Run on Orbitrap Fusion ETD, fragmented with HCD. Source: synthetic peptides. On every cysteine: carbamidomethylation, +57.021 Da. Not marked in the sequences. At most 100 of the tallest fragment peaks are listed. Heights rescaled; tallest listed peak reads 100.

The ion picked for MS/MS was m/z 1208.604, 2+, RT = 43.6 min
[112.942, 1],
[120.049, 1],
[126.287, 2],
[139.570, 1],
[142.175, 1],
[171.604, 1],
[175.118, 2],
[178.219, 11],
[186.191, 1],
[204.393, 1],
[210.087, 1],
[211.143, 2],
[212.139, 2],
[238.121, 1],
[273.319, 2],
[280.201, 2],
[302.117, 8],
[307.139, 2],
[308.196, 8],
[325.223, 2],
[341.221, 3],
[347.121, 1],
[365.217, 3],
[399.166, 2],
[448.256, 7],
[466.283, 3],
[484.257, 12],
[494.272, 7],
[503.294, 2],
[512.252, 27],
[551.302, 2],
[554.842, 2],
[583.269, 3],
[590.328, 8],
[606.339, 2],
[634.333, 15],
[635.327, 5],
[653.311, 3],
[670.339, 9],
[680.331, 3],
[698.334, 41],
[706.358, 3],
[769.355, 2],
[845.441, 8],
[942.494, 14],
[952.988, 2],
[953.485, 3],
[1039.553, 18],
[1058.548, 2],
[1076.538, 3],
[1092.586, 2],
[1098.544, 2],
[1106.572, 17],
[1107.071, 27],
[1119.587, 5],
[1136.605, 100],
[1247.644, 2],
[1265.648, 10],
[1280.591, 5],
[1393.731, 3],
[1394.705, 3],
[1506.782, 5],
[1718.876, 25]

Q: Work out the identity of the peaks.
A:
a1: 120.049
y1: 175.118
int(PL): 211.143
b3-CH4SO: 238.121
b3: 302.117
int(PPL): 308.196
int(GPPL): 365.217
b4: 399.166
b5-CH4SO: 448.256
a5: 484.257
int(PPLW): 494.272
y4: 503.294
b5: 512.252
int(PDLQE): 583.269
y5: 590.328
b6-CH4SO: 634.333
b6-CH4SO+i: 635.327
a6: 670.339
b6-H2O: 680.331
b6: 698.334
int(PPLWPD): 706.358
y8: 845.441
y9: 942.494
y17^2: 952.988
y17^2+i: 953.485
y10: 1039.553
y20^2: 1106.572
y20^2+i: 1107.071
y11-NH3: 1119.587
y11: 1136.605
y12-H2O: 1247.644
y12: 1265.648
b11: 1280.591
y13: 1393.731
y14: 1506.782
y16: 1718.876

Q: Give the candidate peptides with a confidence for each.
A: M[Oxidation]GPPLWPDLQEPPPPGTSSQIR
Conf.: 99%

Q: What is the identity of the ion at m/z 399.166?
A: What appears at m/z 399.166 is b4, namely the first 4 residues (MGPP), charge 1+.

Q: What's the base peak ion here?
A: The ion observed at m/z 1136.605 is y11. It represents the last 11 residues (PPPPGTSSQIR), charge 1+.